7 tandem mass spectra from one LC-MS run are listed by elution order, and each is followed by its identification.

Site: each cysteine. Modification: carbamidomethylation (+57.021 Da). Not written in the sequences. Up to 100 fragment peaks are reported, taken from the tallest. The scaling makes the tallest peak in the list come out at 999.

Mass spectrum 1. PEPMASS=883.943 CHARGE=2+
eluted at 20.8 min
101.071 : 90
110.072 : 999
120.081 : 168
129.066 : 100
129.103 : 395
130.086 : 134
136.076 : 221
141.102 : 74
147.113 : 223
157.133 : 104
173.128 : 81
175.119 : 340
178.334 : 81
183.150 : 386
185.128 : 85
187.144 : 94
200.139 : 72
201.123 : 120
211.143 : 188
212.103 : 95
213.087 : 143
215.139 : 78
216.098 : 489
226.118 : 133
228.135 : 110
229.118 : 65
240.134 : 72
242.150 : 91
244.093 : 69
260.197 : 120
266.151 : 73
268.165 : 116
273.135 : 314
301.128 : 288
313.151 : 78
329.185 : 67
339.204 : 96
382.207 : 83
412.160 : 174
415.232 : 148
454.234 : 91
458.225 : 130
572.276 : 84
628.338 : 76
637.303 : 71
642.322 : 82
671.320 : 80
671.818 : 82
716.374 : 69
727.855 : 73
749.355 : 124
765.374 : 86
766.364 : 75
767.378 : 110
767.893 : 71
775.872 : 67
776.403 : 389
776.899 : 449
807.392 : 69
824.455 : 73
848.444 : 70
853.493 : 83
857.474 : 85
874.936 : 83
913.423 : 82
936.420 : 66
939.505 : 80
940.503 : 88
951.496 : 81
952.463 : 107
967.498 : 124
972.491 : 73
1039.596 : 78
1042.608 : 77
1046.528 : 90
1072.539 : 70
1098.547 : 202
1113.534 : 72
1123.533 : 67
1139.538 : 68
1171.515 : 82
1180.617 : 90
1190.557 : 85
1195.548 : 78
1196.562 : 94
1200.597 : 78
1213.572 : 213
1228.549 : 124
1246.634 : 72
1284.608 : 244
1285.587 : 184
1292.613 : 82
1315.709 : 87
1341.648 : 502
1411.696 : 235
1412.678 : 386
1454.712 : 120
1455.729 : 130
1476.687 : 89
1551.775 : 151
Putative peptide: TNPLGADFNYREELK (very strong)
Chemical formula: C78H119N21O26
Matched intensity: 38%
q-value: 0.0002
Taxon: Vibrio cholerae
Observed mass: 1765.871 Da
Peaks accounted for: 147.113 y1, 260.197 y2, 951.496 y7, 1098.547 y8, 1213.572 y9, 1284.608 y10, 1341.648 y11, 671.320 y11(2+), 1454.712 y12, 727.855 y12(2+), 1551.775 y13, 776.403 y13(2+), 216.098 b2, 313.151 b3, 129.103 y1-H2O, 130.086 y1-NH3, 1196.562 y9-NH3, 767.378 y13-H2O(2+), 767.893 y13-NH3(2+), 913.423 b9-NH3, 874.936 prec-H2O(2+), 242.150 int. LGA, 244.093 int. GAD, 268.165 int. PLG, 339.204 int. PLGA, 382.207 int. NPLG, 120.081 immonium F, 136.076 immonium Y, 671.818 y11(2+) isotope, 776.899 y13(2+) isotope

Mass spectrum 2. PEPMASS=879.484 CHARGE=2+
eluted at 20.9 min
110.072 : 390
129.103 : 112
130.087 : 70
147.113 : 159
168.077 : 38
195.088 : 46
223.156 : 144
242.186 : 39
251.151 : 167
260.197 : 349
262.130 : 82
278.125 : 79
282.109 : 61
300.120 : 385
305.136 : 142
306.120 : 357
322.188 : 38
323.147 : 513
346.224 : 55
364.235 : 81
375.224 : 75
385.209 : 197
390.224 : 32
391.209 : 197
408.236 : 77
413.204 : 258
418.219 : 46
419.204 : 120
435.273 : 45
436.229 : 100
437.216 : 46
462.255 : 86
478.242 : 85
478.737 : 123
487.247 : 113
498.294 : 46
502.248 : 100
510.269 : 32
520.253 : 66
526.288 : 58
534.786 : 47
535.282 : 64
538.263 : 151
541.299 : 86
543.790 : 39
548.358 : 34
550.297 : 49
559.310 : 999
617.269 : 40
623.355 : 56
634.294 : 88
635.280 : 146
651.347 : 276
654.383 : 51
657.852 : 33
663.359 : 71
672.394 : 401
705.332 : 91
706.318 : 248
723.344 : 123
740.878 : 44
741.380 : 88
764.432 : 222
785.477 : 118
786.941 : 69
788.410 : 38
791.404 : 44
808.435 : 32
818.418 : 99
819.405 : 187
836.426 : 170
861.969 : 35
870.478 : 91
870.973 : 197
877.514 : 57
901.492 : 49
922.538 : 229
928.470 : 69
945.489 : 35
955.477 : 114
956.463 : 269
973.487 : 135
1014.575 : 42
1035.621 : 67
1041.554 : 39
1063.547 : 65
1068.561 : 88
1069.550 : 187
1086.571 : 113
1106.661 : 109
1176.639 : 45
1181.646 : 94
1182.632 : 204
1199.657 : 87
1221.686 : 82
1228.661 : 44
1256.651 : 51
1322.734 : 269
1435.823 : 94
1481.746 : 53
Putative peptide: QGHITDAIHILPSDIK (very strong)
Chemical formula: C78H128N22O24
Matched intensity: 80%
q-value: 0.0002
Taxon: Vibrio cholerae
Observed mass: 1756.953 Da
Peaks accounted for: 147.113 y1, 260.197 y2, 375.224 y3, 462.255 y4, 559.310 y5, 672.394 y6, 785.477 y7, 922.538 y8, 1035.621 y9, 1106.661 y10, 1221.686 y11, 1322.734 y12, 1435.823 y13, 786.941 y14(2+), 323.147 b3, 436.229 b4, 723.344 b7, 836.426 b8, 973.487 b9, 487.247 b9(2+), 1086.571 b10, 543.790 b10(2+), 1199.657 b11, 129.103 y1-H2O, 130.087 y1-NH3, 242.186 y2-H2O, 541.299 y5-H2O, 654.383 y6-H2O, 168.077 b2-H2O, 305.136 b3-H2O, 306.120 b3-NH3, 418.219 b4-H2O, 419.204 b4-NH3, 520.253 b5-NH3, 634.294 b6-H2O, 635.280 b6-NH3, 705.332 b7-H2O, 706.318 b7-NH3, 818.418 b8-H2O, 819.405 b8-NH3, 955.477 b9-H2O, 956.463 b9-NH3, 478.242 b9-H2O(2+), 478.737 b9-NH3(2+), 1068.561 b10-H2O, 1069.550 b10-NH3, 534.786 b10-H2O(2+), 1181.646 b11-H2O, 1182.632 b11-NH3, 1481.746 b14-NH3, 740.878 b14-H2O(2+), 741.380 b14-NH3(2+), 408.236 a4, 808.435 a8, 945.489 a9, 870.478 prec-H2O(2+), 870.973 prec-NH3(2+), 195.088 int. GH, 223.156 int. HI-CO, 251.151 int. HI, 282.109 int. PSD-H2O, 300.120 int. PSD, 322.188 int. AIH, 364.235 int. IHI, 413.204 int. LPSD, 435.273 int. AIHI, 437.216 int. DAIH, 110.072 immonium H

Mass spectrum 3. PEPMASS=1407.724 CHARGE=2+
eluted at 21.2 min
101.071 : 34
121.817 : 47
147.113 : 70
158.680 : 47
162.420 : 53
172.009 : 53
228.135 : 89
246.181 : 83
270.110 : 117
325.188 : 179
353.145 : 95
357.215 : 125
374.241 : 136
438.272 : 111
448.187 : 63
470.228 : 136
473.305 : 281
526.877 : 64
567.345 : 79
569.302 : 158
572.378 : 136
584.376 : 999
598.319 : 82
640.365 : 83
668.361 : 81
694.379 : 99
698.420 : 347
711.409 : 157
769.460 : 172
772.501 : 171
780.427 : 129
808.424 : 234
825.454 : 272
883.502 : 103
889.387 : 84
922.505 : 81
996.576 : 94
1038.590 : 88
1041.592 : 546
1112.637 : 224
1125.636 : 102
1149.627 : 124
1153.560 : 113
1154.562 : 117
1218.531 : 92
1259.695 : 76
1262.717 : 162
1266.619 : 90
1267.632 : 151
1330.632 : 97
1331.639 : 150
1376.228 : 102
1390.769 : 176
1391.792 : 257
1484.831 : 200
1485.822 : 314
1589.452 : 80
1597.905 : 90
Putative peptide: ALEQEQM[+15.9949]KQDLPQFAPGDTVVVQVK (very strong)
Chemical formula: C123H200N32O41S
Matched intensity: 35%
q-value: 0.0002
Taxon: Vibrio cholerae
Observed mass: 2813.433 Da
Peaks accounted for: 147.113 y1, 246.181 y2, 374.241 y3, 473.305 y4, 572.378 y5, 772.501 y7, 1041.592 y10, 1112.637 y11, 1259.695 y12, 694.379 y13(2+), 1484.831 y14, 1597.905 y15, 1330.632 b11, 357.215 y3-NH3, 270.110 int. PGD, 470.228 int. PGDTV, 101.071 immonium Q, 1331.639 b11 isotope, 1485.822 y14 isotope

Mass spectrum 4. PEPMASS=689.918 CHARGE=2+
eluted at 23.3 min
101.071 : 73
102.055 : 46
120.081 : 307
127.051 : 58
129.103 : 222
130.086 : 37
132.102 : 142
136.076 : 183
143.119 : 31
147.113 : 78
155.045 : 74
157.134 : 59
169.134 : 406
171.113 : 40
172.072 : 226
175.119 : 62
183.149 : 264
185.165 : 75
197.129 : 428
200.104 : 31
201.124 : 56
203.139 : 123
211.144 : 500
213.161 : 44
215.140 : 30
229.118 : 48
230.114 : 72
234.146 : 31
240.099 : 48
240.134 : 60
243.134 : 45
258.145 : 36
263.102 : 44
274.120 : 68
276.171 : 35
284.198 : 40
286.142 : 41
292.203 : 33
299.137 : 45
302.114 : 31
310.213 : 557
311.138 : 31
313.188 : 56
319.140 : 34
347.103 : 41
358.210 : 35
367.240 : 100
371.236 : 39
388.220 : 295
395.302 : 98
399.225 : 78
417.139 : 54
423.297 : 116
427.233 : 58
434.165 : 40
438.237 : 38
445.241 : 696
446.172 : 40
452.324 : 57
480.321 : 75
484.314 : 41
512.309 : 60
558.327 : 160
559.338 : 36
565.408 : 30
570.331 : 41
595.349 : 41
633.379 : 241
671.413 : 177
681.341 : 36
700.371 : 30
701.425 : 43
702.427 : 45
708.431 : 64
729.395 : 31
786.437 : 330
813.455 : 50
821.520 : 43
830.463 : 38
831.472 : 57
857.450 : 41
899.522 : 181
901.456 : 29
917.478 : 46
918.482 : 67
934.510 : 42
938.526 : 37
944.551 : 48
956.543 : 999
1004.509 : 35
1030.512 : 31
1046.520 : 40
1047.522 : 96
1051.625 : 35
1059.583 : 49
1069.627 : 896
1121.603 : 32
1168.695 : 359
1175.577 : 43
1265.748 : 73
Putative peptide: LPVLGIDLIGPGSK (very strong)
Chemical formula: C64H111N15O18
Matched intensity: 70%
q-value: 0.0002
Taxon: Vibrio cholerae
Observed mass: 1377.821 Da
Peaks accounted for: 147.113 y1, 234.146 y2, 388.220 y4, 445.241 y5, 558.327 y6, 671.413 y7, 786.437 y8, 899.522 y9, 956.543 y10, 1069.627 y11, 1168.695 y12, 1265.748 y13, 633.379 y13(2+), 211.144 b2, 310.213 b3, 423.297 b4, 480.321 b5, 708.431 b7, 821.520 b8, 129.103 y1-H2O, 130.086 y1-NH3, 427.233 y5-H2O, 938.526 y10-H2O, 1051.625 y11-H2O, 292.203 b3-H2O, 183.149 a2, 395.302 a4, 452.324 a5, 143.119 int. LG-CO, 169.134 int. PV-CO, 171.113 int. LG, 185.165 int. VL-CO, 197.129 int. PV, 201.124 int. ID-CO, 213.161 int. VL, 229.118 int. ID, 284.198 int. LGI, 286.142 int. GID, 299.137 int. GPGS, 399.225 int. LGID, 595.349 int. PVLGID

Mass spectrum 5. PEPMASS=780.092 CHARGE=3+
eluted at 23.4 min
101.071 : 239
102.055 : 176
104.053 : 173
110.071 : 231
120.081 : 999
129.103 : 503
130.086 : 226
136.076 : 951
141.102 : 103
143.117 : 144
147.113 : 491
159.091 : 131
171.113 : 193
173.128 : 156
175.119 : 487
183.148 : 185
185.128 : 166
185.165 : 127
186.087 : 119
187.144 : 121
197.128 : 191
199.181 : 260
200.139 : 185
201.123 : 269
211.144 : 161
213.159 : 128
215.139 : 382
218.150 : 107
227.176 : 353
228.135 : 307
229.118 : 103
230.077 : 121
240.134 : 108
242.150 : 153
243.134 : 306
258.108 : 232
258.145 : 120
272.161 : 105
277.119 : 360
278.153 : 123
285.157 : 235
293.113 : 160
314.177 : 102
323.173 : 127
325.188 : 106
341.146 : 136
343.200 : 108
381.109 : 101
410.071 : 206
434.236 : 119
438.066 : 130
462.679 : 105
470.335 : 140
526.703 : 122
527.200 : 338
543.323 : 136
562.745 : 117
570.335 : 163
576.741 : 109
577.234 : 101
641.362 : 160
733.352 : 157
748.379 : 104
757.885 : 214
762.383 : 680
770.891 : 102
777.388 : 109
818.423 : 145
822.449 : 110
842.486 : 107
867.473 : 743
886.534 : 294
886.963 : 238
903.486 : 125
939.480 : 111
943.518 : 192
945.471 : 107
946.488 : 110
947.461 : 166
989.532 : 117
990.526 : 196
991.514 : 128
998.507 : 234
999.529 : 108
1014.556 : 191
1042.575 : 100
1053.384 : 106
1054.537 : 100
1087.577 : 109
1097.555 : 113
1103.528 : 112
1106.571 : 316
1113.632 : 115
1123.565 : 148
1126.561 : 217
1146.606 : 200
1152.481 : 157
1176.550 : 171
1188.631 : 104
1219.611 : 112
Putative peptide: LIEQVVFGQVVQMPEAPNIAR (strong)
Chemical formula: C105H172N28O30S
Matched intensity: 25%
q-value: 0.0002
Taxon: Vibrio cholerae
Observed mass: 2337.254 Da
Peaks accounted for: 175.119 y1, 570.335 y5, 641.362 y6, 867.473 y8, 434.236 y8(2+), 998.507 y9, 1126.561 y10, 227.176 b2, 1014.556 b9, 1113.632 b10, 199.181 a2, 285.157 int. GQV, 325.188 int. PNI, 101.071 immonium Q, 102.055 immonium E, 104.053 immonium M, 120.081 immonium F

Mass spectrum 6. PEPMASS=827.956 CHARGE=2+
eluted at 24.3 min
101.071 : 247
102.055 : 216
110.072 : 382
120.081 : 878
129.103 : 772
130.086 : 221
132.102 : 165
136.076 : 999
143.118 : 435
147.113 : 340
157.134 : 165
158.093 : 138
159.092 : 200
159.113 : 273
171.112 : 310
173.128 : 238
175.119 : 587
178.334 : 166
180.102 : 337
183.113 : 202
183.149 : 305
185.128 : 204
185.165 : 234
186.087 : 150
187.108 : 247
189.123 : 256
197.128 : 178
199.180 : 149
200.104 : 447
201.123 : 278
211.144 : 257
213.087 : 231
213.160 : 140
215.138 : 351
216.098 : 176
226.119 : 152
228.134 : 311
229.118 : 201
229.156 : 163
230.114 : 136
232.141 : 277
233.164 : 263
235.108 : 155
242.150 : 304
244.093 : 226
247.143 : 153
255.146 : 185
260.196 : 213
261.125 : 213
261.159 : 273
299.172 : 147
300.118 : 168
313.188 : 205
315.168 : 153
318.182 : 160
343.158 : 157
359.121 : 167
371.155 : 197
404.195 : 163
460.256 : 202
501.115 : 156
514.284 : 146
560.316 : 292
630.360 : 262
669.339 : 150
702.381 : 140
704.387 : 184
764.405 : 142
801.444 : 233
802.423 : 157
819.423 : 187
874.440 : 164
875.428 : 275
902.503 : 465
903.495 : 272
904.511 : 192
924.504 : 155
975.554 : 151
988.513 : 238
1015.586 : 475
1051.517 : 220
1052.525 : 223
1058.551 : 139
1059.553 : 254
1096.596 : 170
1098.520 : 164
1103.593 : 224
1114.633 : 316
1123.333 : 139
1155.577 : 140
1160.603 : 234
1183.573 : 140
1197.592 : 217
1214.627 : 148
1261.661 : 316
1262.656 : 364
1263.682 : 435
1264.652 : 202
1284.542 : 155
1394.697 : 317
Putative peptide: GLPDSAVITVLLEGDR (strong)
Chemical formula: C72H123N19O25
Matched intensity: 13%
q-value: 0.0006
Taxon: Vibrio cholerae
Observed mass: 1653.897 Da
Peaks accounted for: 175.119 y1, 702.381 y6, 801.444 y7, 902.503 y8, 1015.586 y9, 1114.633 y10, 171.112 b2, 158.093 y1-NH3, 143.118 a2, 102.055 immonium E

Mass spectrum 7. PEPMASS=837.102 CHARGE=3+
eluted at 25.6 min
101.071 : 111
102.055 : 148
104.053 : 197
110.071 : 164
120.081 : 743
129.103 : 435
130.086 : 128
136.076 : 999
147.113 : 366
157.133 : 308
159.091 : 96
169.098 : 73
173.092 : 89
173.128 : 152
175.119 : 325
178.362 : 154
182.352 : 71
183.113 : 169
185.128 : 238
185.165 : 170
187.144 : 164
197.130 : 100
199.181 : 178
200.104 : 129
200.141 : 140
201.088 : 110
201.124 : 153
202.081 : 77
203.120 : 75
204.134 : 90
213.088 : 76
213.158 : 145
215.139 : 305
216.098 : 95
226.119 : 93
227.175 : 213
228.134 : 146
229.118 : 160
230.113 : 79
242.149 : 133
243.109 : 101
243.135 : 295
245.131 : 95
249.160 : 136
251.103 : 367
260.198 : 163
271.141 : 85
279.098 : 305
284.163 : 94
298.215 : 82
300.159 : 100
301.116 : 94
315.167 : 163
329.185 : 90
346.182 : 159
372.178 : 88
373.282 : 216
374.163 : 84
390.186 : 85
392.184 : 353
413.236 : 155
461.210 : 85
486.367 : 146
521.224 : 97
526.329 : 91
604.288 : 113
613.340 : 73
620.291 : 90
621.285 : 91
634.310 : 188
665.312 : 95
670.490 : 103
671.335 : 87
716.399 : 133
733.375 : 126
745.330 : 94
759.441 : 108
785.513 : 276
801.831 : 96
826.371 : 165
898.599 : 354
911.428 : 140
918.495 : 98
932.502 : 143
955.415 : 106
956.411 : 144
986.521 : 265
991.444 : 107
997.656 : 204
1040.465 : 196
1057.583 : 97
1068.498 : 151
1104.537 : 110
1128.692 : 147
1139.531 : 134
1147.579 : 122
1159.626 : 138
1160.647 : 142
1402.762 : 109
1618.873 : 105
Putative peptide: DYILEVEEGSDMMVLDALILLK (very strong)
Chemical formula: C112H185N23O37S2
Matched intensity: 34%
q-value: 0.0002
Taxon: Vibrio cholerae
Observed mass: 2508.284 Da
Peaks accounted for: 147.113 y1, 260.198 y2, 373.282 y3, 187.144 y3(2+), 486.367 y4, 670.490 y6, 785.513 y7, 898.599 y8, 997.656 y9, 1128.692 y10, 279.098 b2, 392.184 b3, 634.310 b5, 733.375 b6, 129.103 y1-H2O, 130.086 y1-NH3, 251.103 a2, 298.215 int. ALI, 300.159 int. LDA, 102.055 immonium E, 104.053 immonium M, 136.076 immonium Y

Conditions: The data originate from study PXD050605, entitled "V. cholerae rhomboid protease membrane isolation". The sample material stems from Vibrio cholerae O1 biovar El Tor str. N16961. Sample details: strain: N16961; material: membrane fraction; fraction: gel band 10. Peptides were generated by digestion with trypsin. Instrument: Orbitrap Fusion Lumos.